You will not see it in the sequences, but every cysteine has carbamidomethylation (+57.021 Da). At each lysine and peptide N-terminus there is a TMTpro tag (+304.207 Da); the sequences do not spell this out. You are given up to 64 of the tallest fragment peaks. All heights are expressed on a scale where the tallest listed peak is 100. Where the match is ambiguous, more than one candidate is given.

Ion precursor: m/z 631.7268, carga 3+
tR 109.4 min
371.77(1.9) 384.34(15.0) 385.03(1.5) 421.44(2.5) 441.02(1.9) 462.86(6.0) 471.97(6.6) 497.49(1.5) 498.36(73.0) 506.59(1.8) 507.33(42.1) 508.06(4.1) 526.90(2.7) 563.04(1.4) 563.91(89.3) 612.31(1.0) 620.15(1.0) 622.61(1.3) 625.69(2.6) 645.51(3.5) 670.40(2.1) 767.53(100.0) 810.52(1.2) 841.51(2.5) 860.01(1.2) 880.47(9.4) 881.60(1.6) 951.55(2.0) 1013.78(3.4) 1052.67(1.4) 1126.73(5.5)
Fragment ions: 670.40: y5 | 767.53: y6 +P | 384.34: y6(2+) | 880.47: y7 +L | 951.55: y8 +A | 1052.67: y9 +T | 526.90: y9(2+) | 645.51: b3 +INL | 841.51: b5 +PV | 421.44: b5(2+) | 471.97: b6(2+) +T | 1013.78: b7 +A | 507.33: b7(2+) | 1126.73: b8 +L | 563.91: b8(2+) | 498.36: b7-H2O(2+) | 625.69: parent-H2O(3+) | 881.60: y7+i
Assignment: INLPVTALPPLWVR, fairly high, 90%
Modifications: only the fixed ones
Formula: C85[13C]7H150N20[15N]2O20
Mass error: +0.7 ppm
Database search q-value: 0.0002
Measured neutral mass: 1892.159 Da

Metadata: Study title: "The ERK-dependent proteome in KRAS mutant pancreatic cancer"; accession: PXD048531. The sample was sourced from Homo sapiens. The study maps ERK-dependent protein and phosphosite changes in KRAS mutant pancreatic cancer cell lines treated with the selective ERK1/2 inhibitor SCH772984 or DMSO for 1 and 24 h. Each cell line forms one TMTpro 16-plex set (quadruplicates per condition and time), fractionated by high-pH reversed phase and analysed for global proteome and Fe-NTA/TiO2-enriched phosphoproteome. Experimental condition: material: cultured cells; health: pancreatic ductal adenocarcinoma (KRAS mutant); extract: total peptides (global proteome); multiplexed conditions: SCH772984 1 uM vs vehicle (DMSO), 1 h and 24 h; fraction: 16. Protein digestion was performed with trypsin. Instrument and fragmentation method: Orbitrap Fusion Lumos, CID. MS2 resolution: low (0.5 m/z tolerance).